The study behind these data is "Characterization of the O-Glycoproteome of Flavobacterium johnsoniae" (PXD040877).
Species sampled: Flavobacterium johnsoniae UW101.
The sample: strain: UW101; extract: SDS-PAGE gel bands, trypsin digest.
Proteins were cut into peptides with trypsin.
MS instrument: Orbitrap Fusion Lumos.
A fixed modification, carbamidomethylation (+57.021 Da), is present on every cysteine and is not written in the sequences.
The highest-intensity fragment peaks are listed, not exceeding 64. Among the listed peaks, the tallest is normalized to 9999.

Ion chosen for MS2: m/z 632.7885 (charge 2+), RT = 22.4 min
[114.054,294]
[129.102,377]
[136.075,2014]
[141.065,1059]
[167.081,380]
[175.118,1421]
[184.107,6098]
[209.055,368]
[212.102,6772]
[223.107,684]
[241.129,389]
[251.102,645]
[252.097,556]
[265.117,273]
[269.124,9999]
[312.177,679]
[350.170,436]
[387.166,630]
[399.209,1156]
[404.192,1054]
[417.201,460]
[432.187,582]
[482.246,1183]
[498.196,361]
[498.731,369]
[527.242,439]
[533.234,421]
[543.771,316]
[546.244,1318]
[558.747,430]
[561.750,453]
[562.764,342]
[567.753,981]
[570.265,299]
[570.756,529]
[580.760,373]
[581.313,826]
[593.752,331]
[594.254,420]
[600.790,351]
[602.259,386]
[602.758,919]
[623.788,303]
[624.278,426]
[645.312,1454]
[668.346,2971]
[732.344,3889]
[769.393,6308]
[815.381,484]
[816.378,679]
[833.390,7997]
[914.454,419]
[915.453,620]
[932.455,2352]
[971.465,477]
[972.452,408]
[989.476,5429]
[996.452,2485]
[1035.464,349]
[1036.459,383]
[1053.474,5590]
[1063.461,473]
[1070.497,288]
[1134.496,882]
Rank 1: [+26.0157]-NAGYTSVM[+15.9949]SHR (0.85)
Modified residues: an acetaldehyde adduct on the N-terminus and oxidation on M8; Calculated mass: 1263.5666 Da; Matched intensity: 85%; From protein: Enolase (eno, A5FN12); Residues: 360-370; Organism: Flavobacterium johnsoniae; Order taken from the database: none
Peaks accounted for:
m/z 136.08: immonium Y
m/z 141.07: b1
m/z 175.12: y1
m/z 184.11: a2
m/z 212.10: b2
m/z 241.13: a3
m/z 252.10: b3-NH3
m/z 265.12: internal-YT
m/z 269.12: b3
m/z 312.18: y2
m/z 399.21: y3
m/z 404.19: a4
m/z 417.20: y7++
m/z 432.19: b4
m/z 482.25: y4-CH4SO
m/z 498.73: y8++
m/z 527.24: y9++
m/z 533.23: b5
m/z 546.24: y4
m/z 562.76: y10++
m/z 581.31: y5-CH4SO
m/z 600.79: prec-CH4SO++
m/z 602.26: b6-H2O
m/z 623.79: prec-H2O++
m/z 624.28: prec-NH3++
m/z 645.31: y5
m/z 668.35: y6-CH4SO
m/z 732.34: y6
m/z 769.39: y7-CH4SO
m/z 815.38: y7-H2O
m/z 833.39: y7
m/z 932.46: y8-CH4SO
m/z 989.48: y9-CH4SO
m/z 996.45: y8
m/z 1035.46: y9-H2O
m/z 1036.46: y9-H2O isotope
m/z 1053.47: y9